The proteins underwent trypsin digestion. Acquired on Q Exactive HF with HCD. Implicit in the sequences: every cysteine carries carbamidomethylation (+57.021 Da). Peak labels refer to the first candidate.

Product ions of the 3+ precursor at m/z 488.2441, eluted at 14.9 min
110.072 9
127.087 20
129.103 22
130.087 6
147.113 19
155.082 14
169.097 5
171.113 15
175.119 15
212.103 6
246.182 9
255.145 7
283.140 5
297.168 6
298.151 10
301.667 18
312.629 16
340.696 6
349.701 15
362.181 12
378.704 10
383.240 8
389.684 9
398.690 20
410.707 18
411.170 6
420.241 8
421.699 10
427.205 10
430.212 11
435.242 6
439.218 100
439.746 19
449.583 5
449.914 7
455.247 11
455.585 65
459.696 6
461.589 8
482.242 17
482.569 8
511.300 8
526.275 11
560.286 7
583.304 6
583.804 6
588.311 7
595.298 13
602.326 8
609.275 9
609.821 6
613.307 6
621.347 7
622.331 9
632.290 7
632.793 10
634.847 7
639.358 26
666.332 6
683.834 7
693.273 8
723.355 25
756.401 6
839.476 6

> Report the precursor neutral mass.
It is 1461.710 Da, since (m/z − 1.00728) × 3 gives that value.

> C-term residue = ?
K, lysine.

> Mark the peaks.
mz,ion
147.11,y1
246.18,y2
383.24,y3
511.30,y4
639.36,y5
839.48,y7
420.24,y7 2+
312.63,b5 2+
609.28,b10 2+
129.10,y1-H2O
130.09,y1-NH3
622.33,y5-NH3
526.28,b5-H3PO4
613.31,b6-H3PO4
693.27,b6-H2O
560.29,b10-H3PO4 2+
609.82,b11-H3PO4 2+
455.59,p-H3PO4 3+
482.24,p-H2O 3+
482.57,p-NH3 3+
110.07,Imm-H

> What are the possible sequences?
1) RKS[Phospho]GDSIQQHVK (prob. 99%)

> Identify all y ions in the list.
y1, y2, y3, y4, y5 and y7.